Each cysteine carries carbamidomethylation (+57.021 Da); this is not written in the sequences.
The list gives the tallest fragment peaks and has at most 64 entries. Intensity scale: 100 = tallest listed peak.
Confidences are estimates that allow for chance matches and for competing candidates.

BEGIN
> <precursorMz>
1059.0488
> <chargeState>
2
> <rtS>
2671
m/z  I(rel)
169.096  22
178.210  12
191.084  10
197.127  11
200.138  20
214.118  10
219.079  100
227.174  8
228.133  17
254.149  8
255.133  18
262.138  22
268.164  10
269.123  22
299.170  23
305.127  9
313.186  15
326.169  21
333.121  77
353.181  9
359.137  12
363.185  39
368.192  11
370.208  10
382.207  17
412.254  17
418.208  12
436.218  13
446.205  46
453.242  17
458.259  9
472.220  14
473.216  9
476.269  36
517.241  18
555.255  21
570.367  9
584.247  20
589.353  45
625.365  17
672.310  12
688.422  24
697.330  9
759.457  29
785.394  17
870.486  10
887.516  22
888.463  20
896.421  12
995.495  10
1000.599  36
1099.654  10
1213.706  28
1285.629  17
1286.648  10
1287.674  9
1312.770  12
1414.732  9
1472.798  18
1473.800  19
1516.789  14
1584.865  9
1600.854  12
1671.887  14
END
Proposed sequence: M(ox)ANLAQCVNVLQAVILTDK
Match probability: 0.99
Runners-up: none found
Elemental formula: C90H157N25O29S2
Monoisotopic mass: 2116.1020 Da
Intensity explained: 68%
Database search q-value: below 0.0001
Protein match: non-reducing end alpha-L-arabinofuranosidase (Fjoh_1118, A5FKX4)
Residues whose order the peaks leave open: M1-A2, N9-V10, D18-K19
Fragment matches: y_2 at 262.14 | y_3 at 363.19 | y_4 at 476.27 | y_5 at 589.35 | y_6 at 688.42 | y_7 at 759.46 | y_8 at 887.52 | y_9 at 1000.60 | y_11 at 1213.71 | y_12 at 1312.77 | y_13 at 1472.80 | y_14 at 1600.85 | y_15 at 1671.89 | b_2 at 219.08 | b_3 at 333.12 | b_4 at 446.21 | b_5 at 517.24 | y_4-H2O at 458.26 | y_8-NH3 at 870.49 | b_3-CH4SO at 269.12 | b_4-CH4SO at 382.21 | b_5-CH4SO at 453.24 | a_2 at 191.08 | a_3 at 305.13 | a_4 at 418.21 | NL-CO internal at 200.14 | VN internal at 214.12 | IL internal at 227.17 | NL internal at 228.13 | ANL internal at 299.17 | LAQ internal at 313.19 | ANLA internal at 370.21 | VLQA internal at 412.25 | LAQC internal at 473.22 | y_13 isotope at 1473.80

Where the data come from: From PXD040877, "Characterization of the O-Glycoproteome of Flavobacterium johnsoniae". Organism: Flavobacterium johnsoniae UW101. Recorded for this sample: strain: UW101; material: soluble fraction; extract: SDS-PAGE gel bands, trypsin digest. The protease used was trypsin. Mass spectrometer: Orbitrap Fusion Lumos.